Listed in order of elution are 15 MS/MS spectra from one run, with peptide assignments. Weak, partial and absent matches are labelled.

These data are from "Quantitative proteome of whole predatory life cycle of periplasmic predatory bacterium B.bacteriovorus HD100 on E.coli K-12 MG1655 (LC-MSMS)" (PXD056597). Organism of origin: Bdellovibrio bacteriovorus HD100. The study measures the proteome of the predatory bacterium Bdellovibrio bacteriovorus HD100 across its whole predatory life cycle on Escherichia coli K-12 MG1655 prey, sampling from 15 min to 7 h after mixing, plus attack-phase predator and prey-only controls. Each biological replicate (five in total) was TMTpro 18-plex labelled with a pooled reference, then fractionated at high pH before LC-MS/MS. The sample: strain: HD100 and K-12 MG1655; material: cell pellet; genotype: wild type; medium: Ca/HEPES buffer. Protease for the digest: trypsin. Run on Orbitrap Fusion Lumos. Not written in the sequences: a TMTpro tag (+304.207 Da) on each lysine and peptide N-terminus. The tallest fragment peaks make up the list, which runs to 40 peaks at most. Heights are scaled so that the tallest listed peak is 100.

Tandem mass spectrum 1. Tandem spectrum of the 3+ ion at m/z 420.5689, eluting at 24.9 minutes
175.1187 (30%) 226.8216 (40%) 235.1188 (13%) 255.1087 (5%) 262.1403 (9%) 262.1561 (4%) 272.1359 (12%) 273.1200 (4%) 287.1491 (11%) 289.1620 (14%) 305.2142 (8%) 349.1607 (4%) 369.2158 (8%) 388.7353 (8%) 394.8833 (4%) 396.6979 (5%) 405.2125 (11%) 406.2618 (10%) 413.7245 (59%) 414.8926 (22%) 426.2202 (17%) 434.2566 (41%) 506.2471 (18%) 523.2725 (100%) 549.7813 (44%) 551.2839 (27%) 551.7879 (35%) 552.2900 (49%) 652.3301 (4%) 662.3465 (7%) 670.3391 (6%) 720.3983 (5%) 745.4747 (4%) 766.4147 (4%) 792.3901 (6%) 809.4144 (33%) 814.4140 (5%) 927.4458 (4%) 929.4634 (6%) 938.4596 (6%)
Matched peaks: 175.1187 -> y(1) +R | 289.1620 -> y(2) +N | 426.2202 -> y(3) +H | 523.2725 -> y(4) +P | 262.1403 -> y(4)^2+ | 413.7245 -> y(6)^2+ +FR | 434.2566 -> b(1) +E | 369.2158 -> b(3)^2+ +FR | 272.1359 -> y(2)-NH3 | 506.2471 -> y(4)-NH3 | 662.3465 -> y(5)-NH3 | 809.4144 -> y(6)-NH3 | 405.2125 -> y(6)-NH3^2+ | 720.3983 -> b(3)-NH3 | 406.2618 -> a(1) | 414.8926 -> parent-NH3^3+ | 235.1188 -> int PH | 349.1607 -> int PHN | 305.2142 -> cleaved tag
Possible peptides:
- EFRPHNR - secure
PTMs: only the fixed ones | Organism: Bdellovibrio bacteriovorus | Order not shown by the fragments: F2-R3

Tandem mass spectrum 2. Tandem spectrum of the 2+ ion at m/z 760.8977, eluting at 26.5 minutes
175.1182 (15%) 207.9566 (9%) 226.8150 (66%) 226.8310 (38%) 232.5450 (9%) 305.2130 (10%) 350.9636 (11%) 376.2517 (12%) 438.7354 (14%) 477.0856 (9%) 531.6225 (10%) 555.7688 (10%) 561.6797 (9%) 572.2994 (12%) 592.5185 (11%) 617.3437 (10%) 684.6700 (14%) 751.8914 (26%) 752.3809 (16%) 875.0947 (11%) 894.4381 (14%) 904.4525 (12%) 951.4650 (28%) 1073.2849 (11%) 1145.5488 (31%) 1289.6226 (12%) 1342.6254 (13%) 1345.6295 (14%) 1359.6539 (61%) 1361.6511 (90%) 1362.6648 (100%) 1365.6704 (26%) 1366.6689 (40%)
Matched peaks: 175.1182 -> y(1) +R | 617.3437 -> y(6) | 894.4381 -> y(9) +GGY | 951.4650 -> y(10) +G | 1145.5488 -> y(12) +GH | 376.2517 -> b(1) +A | 904.4525 -> b(7) | 572.2994 -> b(10)-H2O^2+ | 751.8914 -> parent-H2O^2+ | 752.3809 -> parent-NH3^2+ | 305.2130 -> cleaved tag
Possible peptides:
- AGHGGGYVGTQGR - probable
PTMs: only the fixed ones | Organism: Bdellovibrio bacteriovorus | Order not shown by the fragments: G2-H3, G5-Y7, V8-G12

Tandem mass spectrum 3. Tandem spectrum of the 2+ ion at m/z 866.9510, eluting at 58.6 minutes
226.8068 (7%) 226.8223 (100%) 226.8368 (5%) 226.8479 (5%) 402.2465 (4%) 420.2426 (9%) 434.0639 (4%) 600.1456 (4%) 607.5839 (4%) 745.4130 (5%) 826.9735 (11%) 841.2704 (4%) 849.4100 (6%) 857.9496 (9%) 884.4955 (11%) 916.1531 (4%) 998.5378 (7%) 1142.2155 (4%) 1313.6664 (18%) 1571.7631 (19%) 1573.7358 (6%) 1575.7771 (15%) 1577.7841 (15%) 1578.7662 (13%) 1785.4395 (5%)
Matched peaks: 402.2465 -> y(3) +LNR | 884.4955 -> y(8) | 998.5378 -> y(9) +N | 1313.6664 -> y(11) +WE | 420.2426 -> b(1) +D | 849.4100 -> b(4) +WEN | 857.9496 -> parent-H2O^2+
Possible peptides:
- DWENPGVTQLNR - probable
PTMs: only the fixed ones | Organism: Escherichia coli | Order not shown by the fragments: W2-E3, P5-Q9, L10-R12

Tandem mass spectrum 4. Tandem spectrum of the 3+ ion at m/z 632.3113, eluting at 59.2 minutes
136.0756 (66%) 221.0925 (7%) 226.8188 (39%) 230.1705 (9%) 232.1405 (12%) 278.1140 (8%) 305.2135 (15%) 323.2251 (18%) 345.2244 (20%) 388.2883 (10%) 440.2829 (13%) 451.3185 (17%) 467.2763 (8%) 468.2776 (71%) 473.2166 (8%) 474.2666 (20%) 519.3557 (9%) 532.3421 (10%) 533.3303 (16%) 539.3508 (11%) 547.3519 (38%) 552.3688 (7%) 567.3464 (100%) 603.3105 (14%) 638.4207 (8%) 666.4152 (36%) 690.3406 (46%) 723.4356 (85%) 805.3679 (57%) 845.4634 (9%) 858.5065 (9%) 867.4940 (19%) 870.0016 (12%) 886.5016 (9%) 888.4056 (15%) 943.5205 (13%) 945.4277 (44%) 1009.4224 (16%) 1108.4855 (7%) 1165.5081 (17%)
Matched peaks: 232.1405 -> y(2) +GR | 345.2244 -> y(3) +L | 474.2666 -> y(4) +E | 603.3105 -> y(5) +E | 690.3406 -> y(6) +S | 805.3679 -> y(7) +D | 1009.4224 -> y(9) +GM[Oxidation] | 468.2776 -> b(1) +Y | 567.3464 -> b(2) +V | 666.4152 -> b(3) +V | 723.4356 -> b(4) +G | 886.5016 -> b(5) +Y | 943.5205 -> b(6) +G | 888.4056 -> y(8)-CH4SO | 945.4277 -> y(9)-CH4SO | 1108.4855 -> y(10)-CH4SO | 1165.5081 -> y(11)-CH4SO | 440.2829 -> a(1) | 539.3508 -> a(2) | 638.4207 -> a(3) | 858.5065 -> a(5) | 221.0925 -> int GY | 278.1140 -> int GYG | 136.0756 -> Imm-Y | 305.2135 -> cleaved tag
Possible peptides:
- YVVGYGM[Oxidation]DSEELGR - favoured
- YVVGYGM[Oxidation]DSEEIGR - outside chance

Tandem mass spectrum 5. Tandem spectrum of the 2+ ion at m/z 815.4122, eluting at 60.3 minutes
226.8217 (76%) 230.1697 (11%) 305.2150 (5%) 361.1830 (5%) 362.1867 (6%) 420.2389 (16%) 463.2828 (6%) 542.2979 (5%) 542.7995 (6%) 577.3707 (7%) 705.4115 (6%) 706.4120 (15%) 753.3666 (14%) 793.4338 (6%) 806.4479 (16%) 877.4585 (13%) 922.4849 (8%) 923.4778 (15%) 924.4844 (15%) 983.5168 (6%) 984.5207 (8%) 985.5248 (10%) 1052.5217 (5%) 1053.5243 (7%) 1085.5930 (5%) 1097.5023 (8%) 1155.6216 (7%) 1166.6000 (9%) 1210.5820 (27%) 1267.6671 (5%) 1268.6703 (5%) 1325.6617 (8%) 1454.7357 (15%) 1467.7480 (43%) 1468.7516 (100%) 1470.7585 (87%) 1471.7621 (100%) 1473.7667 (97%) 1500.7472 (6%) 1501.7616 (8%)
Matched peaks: 753.3666 -> y(5) | 1097.5023 -> y(9) | 1210.5820 -> y(10) +L | 420.2389 -> b(1) +D | 877.4585 -> b(6) | 305.2150 -> cleaved tag
Possible peptides:
- DLGASEWQTYR - probable
PTMs: only the fixed ones | Organism: Bdellovibrio bacteriovorus | Order not shown by the fragments: G3-E6, W7-R11

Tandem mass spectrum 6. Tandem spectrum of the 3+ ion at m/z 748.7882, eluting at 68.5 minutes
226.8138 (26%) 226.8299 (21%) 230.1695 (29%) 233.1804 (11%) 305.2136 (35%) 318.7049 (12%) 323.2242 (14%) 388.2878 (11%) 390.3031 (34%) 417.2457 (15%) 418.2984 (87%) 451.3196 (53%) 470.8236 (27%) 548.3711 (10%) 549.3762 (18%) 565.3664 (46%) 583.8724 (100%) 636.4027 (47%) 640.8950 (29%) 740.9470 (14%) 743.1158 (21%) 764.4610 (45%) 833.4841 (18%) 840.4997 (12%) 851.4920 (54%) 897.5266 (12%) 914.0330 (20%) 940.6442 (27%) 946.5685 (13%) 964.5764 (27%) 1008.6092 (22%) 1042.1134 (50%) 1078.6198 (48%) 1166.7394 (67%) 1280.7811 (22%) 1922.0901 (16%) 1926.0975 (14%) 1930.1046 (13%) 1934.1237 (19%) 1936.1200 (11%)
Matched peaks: 451.3196 -> y(1) +K | 940.6442 -> y(3) +GK | 470.8236 -> y(3)^2+ | 1166.7394 -> y(5) +PE | 583.8724 -> y(5)^2+ | 1280.7811 -> y(6) +N | 640.8950 -> y(6)^2+ | 740.9470 -> y(8)^2+ +SL | 840.4997 -> y(10)^2+ +AQ | 914.0330 -> y(11)^2+ +F | 418.2984 -> b(1) +I | 565.3664 -> b(2) +F | 636.4027 -> b(3) +A | 764.4610 -> b(4) +Q | 851.4920 -> b(5) +S | 964.5764 -> b(6) +L | 1078.6198 -> b(7) +N | 897.5266 -> b(11)^2+ | 833.4841 -> b(5)-H2O | 946.5685 -> b(6)-H2O | 390.3031 -> a(1) | 743.1158 -> parent-NH3^3+ | 305.2136 -> cleaved tag
Possible peptides:
- IFAQSLNPEGKK - secure
PTMs: only the fixed ones | Organism: Bdellovibrio bacteriovorus | Order not shown by the fragments: P8-E9, G10-K11

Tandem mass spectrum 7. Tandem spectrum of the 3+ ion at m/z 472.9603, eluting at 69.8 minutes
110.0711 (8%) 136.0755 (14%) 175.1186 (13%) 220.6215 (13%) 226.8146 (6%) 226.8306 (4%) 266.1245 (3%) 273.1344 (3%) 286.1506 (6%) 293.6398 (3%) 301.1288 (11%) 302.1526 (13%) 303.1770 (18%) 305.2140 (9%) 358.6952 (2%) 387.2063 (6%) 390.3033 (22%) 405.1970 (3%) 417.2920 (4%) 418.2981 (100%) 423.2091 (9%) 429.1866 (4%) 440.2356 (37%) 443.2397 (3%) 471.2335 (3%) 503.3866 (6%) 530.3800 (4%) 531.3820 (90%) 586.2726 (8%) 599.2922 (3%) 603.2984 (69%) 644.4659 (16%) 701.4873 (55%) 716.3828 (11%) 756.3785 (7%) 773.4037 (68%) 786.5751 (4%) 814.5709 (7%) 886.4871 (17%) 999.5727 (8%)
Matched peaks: 175.1186 -> y(1) +R | 303.1770 -> y(2) +Q | 440.2356 -> y(3) +H | 220.6215 -> y(3)^2+ | 603.2984 -> y(4) +Y | 302.1526 -> y(4)^2+ | 716.3828 -> y(5) +I | 358.6952 -> y(5)^2+ | 773.4037 -> y(6) +G | 387.2063 -> y(6)^2+ | 886.4871 -> y(7) +L | 999.5727 -> y(8) +L | 418.2981 -> b(1) +I | 531.3820 -> b(2) +L | 644.4659 -> b(3) +L | 701.4873 -> b(4) +G | 814.5709 -> b(5) +I | 286.1506 -> y(2)-NH3 | 423.2091 -> y(3)-NH3 | 586.2726 -> y(4)-NH3 | 293.6398 -> y(4)-NH3^2+ | 756.3785 -> y(6)-NH3 | 390.3033 -> a(1) | 503.3866 -> a(2) | 786.5751 -> a(5) | 266.1245 -> int HQ | 273.1344 -> int YH-CO | 301.1288 -> int YH | 429.1866 -> int YHQ | 471.2335 -> int GIYH | 110.0711 -> Imm-H | 136.0755 -> Imm-Y | 305.2140 -> cleaved tag
Possible peptides:
- ILLGIYHQR - secure
PTMs: only the fixed ones | Organism: Bdellovibrio bacteriovorus | Order not shown by the fragments: none

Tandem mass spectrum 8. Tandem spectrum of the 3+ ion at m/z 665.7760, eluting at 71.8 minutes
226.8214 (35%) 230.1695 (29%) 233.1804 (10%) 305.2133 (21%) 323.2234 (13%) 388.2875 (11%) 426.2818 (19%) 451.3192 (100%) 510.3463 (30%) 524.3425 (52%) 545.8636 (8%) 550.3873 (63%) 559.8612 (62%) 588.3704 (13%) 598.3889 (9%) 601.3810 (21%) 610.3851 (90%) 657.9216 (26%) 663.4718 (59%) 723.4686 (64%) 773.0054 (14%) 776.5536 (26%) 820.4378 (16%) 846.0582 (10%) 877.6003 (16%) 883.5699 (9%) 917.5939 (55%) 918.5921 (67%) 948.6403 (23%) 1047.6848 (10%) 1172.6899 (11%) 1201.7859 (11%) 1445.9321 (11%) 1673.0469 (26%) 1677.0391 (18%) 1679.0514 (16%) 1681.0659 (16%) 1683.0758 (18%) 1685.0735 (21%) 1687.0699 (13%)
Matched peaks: 451.3192 -> y(1) +K | 550.3873 -> y(2) +V | 663.4718 -> y(3) +L | 776.5536 -> y(4) +L | 877.6003 -> y(5) +T | 948.6403 -> y(6) +A | 1201.7859 -> y(9) +GPV | 426.2818 -> b(3)^2+ +GKG | 1047.6848 -> b(5) +PV | 524.3425 -> b(5)^2+ | 559.8612 -> b(6)^2+ +A | 610.3851 -> b(7)^2+ +T | 1445.9321 -> b(9) +LL | 723.4686 -> b(9)^2+ | 773.0054 -> b(10)^2+ +V | 601.3810 -> b(7)-H2O^2+ | 657.9216 -> b(8)-H2O^2+ | 305.2133 -> cleaved tag
Possible peptides:
- GKGPVATLLVK - secure
PTMs: only the fixed ones | Organism: Bdellovibrio bacteriovorus | Order not shown by the fragments: G1-K2, P4-V5

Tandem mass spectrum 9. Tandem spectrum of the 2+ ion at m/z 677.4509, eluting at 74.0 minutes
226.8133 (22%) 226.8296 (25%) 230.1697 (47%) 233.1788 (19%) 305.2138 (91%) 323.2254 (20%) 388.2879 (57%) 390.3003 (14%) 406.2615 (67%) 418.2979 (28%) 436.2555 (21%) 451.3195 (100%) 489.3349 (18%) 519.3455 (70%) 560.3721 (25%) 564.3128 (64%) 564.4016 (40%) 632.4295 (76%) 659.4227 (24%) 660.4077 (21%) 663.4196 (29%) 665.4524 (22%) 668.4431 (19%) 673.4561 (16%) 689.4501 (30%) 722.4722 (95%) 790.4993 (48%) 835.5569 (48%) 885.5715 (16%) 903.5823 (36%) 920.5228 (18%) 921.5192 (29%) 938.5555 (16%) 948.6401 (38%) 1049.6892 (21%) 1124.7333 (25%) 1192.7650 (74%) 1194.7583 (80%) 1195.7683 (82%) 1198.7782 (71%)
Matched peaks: 451.3195 -> y(1) +K | 564.4016 -> y(2) +L | 665.4524 -> y(3) +T | 722.4722 -> y(4) +G | 835.5569 -> y(5) +L | 948.6401 -> y(6) +L | 406.2615 -> b(1) +T | 519.3455 -> b(2) +L | 632.4295 -> b(3) +L | 689.4501 -> b(4) +G | 790.4993 -> b(5) +T | 903.5823 -> b(6) +L | 885.5715 -> b(6)-H2O | 668.4431 -> parent-H2O^2+ | 305.2138 -> cleaved tag
Possible peptides:
- TLLGTLK - secure
PTMs: only the fixed ones | Organism: Bdellovibrio bacteriovorus | Order not shown by the fragments: none

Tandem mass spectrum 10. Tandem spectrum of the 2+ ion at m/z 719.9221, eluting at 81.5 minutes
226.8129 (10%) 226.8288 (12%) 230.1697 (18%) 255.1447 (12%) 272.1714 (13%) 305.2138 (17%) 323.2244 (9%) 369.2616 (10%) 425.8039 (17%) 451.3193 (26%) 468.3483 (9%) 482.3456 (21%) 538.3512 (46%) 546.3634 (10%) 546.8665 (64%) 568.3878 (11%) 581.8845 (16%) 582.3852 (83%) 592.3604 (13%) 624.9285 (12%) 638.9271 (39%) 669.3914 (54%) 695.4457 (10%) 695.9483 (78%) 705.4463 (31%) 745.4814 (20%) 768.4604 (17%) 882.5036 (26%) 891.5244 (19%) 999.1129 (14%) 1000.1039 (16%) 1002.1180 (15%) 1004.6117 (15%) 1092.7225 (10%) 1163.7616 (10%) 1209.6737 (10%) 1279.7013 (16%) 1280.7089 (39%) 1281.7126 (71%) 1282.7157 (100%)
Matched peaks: 272.1714 -> y(2) +PR | 592.3604 -> b(3) +STV | 705.4463 -> b(4) +L | 891.5244 -> b(5) +W | 1004.6117 -> b(6) +L | 255.1447 -> y(2)-NH3 | 305.2138 -> cleaved tag
Possible peptides:
- STVLWLYPR - probable
PTMs: only the fixed ones | Organism: Bdellovibrio bacteriovorus | Order not shown by the fragments: S1-V3, P8-R9
Probably co-isolated: KLIEAINVMSK/3 at m/z 720.12, with 451.3193 -> y(1) | 538.3512 -> y(2) | 669.3914 -> y(3) | 768.4604 -> y(4) | 882.5036 -> y(5) | 1092.7225 -> b(4) | 1163.7616 -> b(5)

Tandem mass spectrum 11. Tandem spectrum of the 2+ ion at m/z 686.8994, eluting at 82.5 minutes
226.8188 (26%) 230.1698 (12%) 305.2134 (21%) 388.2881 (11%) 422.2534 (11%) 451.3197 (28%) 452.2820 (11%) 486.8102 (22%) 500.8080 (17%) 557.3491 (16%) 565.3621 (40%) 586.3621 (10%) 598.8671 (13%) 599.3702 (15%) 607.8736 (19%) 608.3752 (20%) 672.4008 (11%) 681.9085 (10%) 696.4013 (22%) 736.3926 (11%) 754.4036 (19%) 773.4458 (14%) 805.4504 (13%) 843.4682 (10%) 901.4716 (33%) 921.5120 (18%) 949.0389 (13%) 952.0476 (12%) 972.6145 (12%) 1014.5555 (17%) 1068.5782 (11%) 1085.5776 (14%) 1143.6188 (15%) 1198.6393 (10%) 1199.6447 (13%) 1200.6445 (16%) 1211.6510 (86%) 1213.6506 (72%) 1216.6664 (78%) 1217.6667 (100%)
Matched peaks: 921.5120 -> y(8) | 452.2820 -> b(1) +F | 754.4036 -> b(4) +NTS | 901.4716 -> b(5) +F | 1014.5555 -> b(6) +L | 736.3926 -> b(4)-H2O | 305.2134 -> cleaved tag
Possible peptides:
- FNTSFLALR - probable
PTMs: only the fixed ones | Organism: Bdellovibrio bacteriovorus | Order not shown by the fragments: N2-S4, A7-R9

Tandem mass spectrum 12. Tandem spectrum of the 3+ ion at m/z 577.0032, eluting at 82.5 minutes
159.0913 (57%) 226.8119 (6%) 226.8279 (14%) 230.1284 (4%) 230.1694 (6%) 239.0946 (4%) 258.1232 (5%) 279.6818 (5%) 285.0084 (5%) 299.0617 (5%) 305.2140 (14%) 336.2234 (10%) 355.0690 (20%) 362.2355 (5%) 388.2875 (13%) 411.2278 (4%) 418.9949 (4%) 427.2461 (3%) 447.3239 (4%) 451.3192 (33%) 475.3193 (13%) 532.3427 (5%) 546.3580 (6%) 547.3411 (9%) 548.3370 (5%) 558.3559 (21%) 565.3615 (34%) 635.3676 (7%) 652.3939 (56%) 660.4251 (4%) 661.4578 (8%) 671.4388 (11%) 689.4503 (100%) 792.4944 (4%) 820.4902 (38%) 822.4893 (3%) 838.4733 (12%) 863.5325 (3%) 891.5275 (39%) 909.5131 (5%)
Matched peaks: 451.3192 -> y(1) +K | 565.3615 -> y(2) +N | 652.3939 -> y(3) +S | 838.4733 -> y(4) +W | 909.5131 -> y(5) +A | 362.2355 -> b(1) +G | 475.3193 -> b(2) +L | 689.4503 -> b(4) +TL | 820.4902 -> b(5) +M | 891.5275 -> b(6) +A | 548.3370 -> y(2)-NH3 | 635.3676 -> y(3)-NH3 | 411.2278 -> y(4)-NH3^2+ | 558.3559 -> b(3)-H2O | 671.4388 -> b(4)-H2O | 447.3239 -> a(2) | 661.4578 -> a(4) | 792.4944 -> a(5) | 863.5325 -> a(6) | 230.1284 -> int AW-CO | 258.1232 -> int AW | 159.0913 -> Imm-W | 305.2140 -> cleaved tag
Possible peptides:
- GLTLMAWSNK - secure
PTMs: only the fixed ones | Organism: Bdellovibrio bacteriovorus | Order not shown by the fragments: T3-L4

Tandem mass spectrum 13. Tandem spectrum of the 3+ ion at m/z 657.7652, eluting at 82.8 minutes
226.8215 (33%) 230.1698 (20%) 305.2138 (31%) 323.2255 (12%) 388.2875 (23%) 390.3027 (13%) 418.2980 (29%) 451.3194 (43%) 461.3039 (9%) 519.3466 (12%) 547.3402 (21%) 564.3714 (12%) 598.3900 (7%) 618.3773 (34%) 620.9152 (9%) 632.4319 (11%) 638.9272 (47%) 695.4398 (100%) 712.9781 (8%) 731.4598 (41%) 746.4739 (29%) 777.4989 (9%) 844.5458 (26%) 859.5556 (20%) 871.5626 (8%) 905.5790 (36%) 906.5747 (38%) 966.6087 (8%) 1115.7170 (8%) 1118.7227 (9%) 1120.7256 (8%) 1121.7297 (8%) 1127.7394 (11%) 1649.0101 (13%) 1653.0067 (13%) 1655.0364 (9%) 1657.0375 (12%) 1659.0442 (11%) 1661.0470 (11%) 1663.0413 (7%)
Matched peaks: 451.3194 -> y(1) +K | 598.3900 -> y(2) +F | 695.4398 -> y(3) +P | 1127.7394 -> y(4) +K | 564.3714 -> y(4)^2+ | 620.9152 -> y(5)^2+ +I | 712.9781 -> y(7)^2+ +AI | 777.4989 -> y(8)^2+ +E | 418.2980 -> b(1) +I | 547.3402 -> b(2) +E | 618.3773 -> b(3) +A | 731.4598 -> b(4) +I | 844.5458 -> b(5) +I | 638.9272 -> b(6)^2+ +K | 390.3027 -> a(1) | 519.3466 -> a(2) | 305.2138 -> cleaved tag
Possible peptides:
- IEAIIKPFK - secure
PTMs: only the fixed ones | Organism: Bdellovibrio bacteriovorus | Order not shown by the fragments: none

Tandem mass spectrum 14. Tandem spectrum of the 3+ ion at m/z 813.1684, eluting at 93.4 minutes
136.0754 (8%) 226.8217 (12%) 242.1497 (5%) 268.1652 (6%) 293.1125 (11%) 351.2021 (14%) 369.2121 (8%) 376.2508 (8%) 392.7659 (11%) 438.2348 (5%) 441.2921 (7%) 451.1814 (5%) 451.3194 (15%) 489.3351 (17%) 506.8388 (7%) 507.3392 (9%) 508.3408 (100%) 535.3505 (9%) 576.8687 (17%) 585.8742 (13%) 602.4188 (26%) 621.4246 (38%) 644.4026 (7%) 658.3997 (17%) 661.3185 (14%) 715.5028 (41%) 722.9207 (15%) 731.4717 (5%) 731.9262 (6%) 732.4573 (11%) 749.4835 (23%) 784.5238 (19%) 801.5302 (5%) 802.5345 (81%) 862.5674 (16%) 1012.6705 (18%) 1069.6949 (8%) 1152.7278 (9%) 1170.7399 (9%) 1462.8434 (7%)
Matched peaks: 451.3194 -> y(1) +K | 508.3408 -> y(2) +G | 621.4246 -> y(3) +L | 749.4835 -> y(4) +Q | 862.5674 -> y(5) +I | 376.2508 -> b(1) +A | 489.3351 -> b(2) +I | 602.4188 -> b(3) +L | 715.5028 -> b(4) +L | 802.5345 -> b(5) +S | 1012.6705 -> b(7) +PL | 1069.6949 -> b(8) +G | 1170.7399 -> b(9) +T | 1462.8434 -> b(11) +YE | 731.4717 -> y(4)-H2O | 732.4573 -> y(4)-NH3 | 784.5238 -> b(5)-H2O | 1152.7278 -> b(9)-H2O | 242.1497 -> int IQ | 268.1652 -> int PLG | 293.1125 -> int YE | 369.2121 -> int PLGT | 451.1814 -> int GTYE | 661.3185 -> int PLGTYE | 136.0754 -> Imm-Y
Possible peptides:
- AILLSPLGTYEIIQLGK - secure
PTMs: only the fixed ones | Organism: Bdellovibrio bacteriovorus | Order not shown by the fragments: P6-L7, Y10-E11

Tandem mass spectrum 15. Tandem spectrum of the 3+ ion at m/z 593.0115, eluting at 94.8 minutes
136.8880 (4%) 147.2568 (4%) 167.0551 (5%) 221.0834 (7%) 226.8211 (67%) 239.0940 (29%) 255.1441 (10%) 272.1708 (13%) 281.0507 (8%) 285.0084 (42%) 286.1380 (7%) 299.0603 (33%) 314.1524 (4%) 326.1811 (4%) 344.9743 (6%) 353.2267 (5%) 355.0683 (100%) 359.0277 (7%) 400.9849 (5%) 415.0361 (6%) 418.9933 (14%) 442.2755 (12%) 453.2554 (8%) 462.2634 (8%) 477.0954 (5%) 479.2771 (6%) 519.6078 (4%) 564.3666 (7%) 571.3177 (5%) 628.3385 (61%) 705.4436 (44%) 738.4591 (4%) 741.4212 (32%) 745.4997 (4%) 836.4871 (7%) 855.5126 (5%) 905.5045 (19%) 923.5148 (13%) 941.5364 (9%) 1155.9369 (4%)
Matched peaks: 272.1708 -> y(2) +PR | 442.2755 -> y(4) +VA | 571.3177 -> y(5) +E | 628.3385 -> y(6) +G | 741.4212 -> y(7) +L | 941.5364 -> y(9) +SL | 479.2771 -> b(2) +SS | 705.4436 -> b(4) +LL | 836.4871 -> b(5) +M | 923.5148 -> b(6) +S | 255.1441 -> y(2)-NH3 | 326.1811 -> y(3)-NH3 | 462.2634 -> y(9)-H2O^2+ | 905.5045 -> b(6)-H2O | 564.3666 -> a(3) | 286.1380 -> int GEV
Possible peptides:
- SSLLMSLLGEVAPR - secure
PTMs: only the fixed ones | Organism: Bdellovibrio bacteriovorus | Order not shown by the fragments: S1-S2, V11-A12, P13-R14